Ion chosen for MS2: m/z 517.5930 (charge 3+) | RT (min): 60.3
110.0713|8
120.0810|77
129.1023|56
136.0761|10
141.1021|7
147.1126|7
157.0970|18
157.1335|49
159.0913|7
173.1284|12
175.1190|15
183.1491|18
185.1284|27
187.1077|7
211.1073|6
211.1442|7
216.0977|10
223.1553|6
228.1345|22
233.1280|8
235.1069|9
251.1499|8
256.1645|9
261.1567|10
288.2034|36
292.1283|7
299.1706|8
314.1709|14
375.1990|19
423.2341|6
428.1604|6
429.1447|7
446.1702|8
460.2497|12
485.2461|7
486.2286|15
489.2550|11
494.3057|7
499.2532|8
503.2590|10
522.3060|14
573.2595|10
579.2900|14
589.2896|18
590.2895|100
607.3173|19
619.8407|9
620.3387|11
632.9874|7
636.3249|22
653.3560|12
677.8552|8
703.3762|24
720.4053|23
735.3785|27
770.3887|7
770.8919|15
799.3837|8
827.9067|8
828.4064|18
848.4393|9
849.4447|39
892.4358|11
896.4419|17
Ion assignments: 147.1126 = y1; 261.1567 = y2; 375.1990 = y3; 503.2590 = y4; 590.2895 = y5; 703.3762 = y6; 157.0970 = b2; 256.1645 = b3; 485.2461 = y4-H2O; 486.2286 = y4-NH3; 573.2595 = y5-NH3; 129.1023 = a2; 299.1706 = int VQA; 446.1702 = int QAMD; 120.0810 = imm(F)
Interpretation: GVVQAMDFLSQNNK (0.99)
Mods: none | Molecular formula: C66H107N19O22S | Calculated mass: 1549.7559 Da | Precursor mass error: +0.8 ppm | Bond coverage: 8 of 13 | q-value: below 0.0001 | Observed mass: 1549.757 Da | Order not shown by the fragments: G1-V2, Q4-F8
Looks chimeric with: HITAVMPYFGWAR [z=3] - 175.1190 = y1; 251.1499 = b2; 423.2341 = b4; 489.2550 = y4; 522.3060 = b5; 636.3249 = y5; 799.3837 = y6; 896.4419 = y7

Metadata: Sample organism: Maribacter sp. MAR_2009_72. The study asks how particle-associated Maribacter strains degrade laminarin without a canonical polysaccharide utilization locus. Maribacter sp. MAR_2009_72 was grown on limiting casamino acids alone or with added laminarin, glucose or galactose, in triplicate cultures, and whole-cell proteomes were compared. The sample: strain: MAR_2009_72 (DSM 29384); material: cells; medium: HaHa_100V with 0.3 g/L casamino acids; treatment: galactose; dose: 2 g/L; time: harvest at OD600 0.25. Protease for the digest: trypsin. Fragmentation: HCD; instrument: Q Exactive HF.